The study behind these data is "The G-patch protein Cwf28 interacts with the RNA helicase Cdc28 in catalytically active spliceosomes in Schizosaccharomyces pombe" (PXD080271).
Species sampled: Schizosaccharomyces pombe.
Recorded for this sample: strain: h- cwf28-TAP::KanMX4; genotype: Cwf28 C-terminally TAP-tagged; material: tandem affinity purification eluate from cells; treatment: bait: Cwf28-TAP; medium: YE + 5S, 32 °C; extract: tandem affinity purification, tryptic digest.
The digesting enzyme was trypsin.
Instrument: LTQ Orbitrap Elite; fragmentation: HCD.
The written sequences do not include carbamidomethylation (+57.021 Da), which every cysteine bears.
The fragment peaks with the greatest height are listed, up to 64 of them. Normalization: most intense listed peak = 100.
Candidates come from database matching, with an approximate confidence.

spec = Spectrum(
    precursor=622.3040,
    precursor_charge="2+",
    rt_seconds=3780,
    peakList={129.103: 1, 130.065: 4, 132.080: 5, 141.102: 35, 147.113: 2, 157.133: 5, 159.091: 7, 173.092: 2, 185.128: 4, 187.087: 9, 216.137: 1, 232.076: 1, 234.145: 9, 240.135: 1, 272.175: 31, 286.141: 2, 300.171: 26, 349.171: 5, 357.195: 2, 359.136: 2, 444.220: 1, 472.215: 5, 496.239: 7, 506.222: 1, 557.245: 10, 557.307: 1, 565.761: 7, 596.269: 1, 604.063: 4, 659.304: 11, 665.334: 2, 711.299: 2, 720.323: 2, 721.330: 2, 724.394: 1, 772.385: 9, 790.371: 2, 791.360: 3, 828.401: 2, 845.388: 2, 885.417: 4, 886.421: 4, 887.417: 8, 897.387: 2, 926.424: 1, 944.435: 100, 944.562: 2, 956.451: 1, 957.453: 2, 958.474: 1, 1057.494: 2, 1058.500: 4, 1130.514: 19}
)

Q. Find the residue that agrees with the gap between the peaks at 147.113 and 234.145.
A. Gap 87.032: serine (S), residue mass 87.032.

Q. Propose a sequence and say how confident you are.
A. LWGDIYFDSK, 99%

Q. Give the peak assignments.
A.
129.103 → y1-H2O
147.113 → y1
159.091 → imm(W)
216.137 → y2-H2O
234.145 → y2
272.175 → a2
286.141 → internal GDI
300.171 → b2
349.171 → y3
357.195 → b3
359.136 → internal WGD
444.220 → a4
472.215 → b4
496.239 → y4
557.245 → y9-NH3^2
565.761 → y9^2
659.304 → y5
772.385 → y6
887.417 → y7
926.424 → y8-H2O
944.435 → y8
1130.514 → y9

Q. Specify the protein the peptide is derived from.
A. Pre-mRNA-splicing factor cwf10 (cwf10, O94316), residues 355 to 364.

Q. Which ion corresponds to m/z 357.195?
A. mz=357.195; ion=b3; description=the first 3 residues (LWG), charge 1+